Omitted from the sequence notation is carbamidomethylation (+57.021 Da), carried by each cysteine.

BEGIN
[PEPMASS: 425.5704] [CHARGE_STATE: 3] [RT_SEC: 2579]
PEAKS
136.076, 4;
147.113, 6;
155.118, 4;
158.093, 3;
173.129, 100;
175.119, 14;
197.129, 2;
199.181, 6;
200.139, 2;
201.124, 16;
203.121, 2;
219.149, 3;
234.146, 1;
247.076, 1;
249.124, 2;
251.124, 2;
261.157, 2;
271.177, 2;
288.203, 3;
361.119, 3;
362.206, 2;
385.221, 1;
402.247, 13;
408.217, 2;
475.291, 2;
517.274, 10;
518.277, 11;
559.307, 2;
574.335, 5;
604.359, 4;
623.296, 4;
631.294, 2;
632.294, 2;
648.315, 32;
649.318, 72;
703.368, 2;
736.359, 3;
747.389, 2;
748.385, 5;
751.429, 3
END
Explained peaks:
147.113 → y1 +K
261.157 → y2 +N
362.206 → y3 +T
475.291 → y4 +L
Candidates: {"KSDQVEILTNK": "fairly high, 90%"}
Monoisotopic mass: 1273.6878 Da; Cleavages seen: 4 of 10; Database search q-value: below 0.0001; Observed mass: 1273.689 Da; Order not shown by the fragments: K1-I7

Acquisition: Origin (species): Bombyx mori. Sample conditions: material: whole animal; time: pupa, day 3 post-pupation; stage: pupa. The digest was prepared with trypsin. Recorded with HCD fragmentation (instrument: Orbitrap Exploris 480).